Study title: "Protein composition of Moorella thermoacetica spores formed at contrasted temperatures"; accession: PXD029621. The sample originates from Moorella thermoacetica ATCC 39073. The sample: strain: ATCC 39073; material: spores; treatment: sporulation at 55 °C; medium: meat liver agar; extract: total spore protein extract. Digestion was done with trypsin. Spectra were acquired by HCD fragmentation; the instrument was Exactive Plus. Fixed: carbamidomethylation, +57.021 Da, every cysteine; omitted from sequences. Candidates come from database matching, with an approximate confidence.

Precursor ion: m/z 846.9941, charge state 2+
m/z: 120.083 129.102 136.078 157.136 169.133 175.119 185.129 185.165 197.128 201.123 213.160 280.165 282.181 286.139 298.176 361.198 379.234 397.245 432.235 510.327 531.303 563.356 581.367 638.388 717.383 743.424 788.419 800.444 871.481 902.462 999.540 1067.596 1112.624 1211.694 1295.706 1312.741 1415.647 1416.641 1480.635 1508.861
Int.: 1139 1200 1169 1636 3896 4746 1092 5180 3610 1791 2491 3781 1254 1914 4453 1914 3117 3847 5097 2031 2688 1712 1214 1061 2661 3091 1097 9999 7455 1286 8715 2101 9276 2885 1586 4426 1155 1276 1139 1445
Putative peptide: AIPVTVIQAGPCVVIR - 99%
Modifications: only the fixed ones | Elemental formula: C76H133N21O20S | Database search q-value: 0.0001 | Neutral mass: 1691.974 Da | Residues whose order the peaks leave open: A1-I2, P11-I15
Fragment annotation:
mz,ion
800.444,y7
1112.624,y10
999.540,y9
871.481,y8
175.119,y1
298.176,internal PVT
1312.741,y12
169.133,internal PV-CO
397.245,internal PVTV
280.165,internal PVT-H2O
197.128,internal PV
743.424,y6
1211.694,y11
510.327,internal PVTVI
201.123,internal VT
563.356,b6-H2O
157.136,a2
1295.706,y12-NH3
1508.861,y14
282.181,b3
581.367,b6
185.129,b2
638.388,internal PVTVIQ
Likely interfering peptide: IVSDGNGM[+15.9949]NAWVAWR, charge 2, m/z 846.40; its peaks: b2 213.160, y2 361.198, y3 432.235, y4 531.303, y5 717.383, y6 788.419, y7 902.462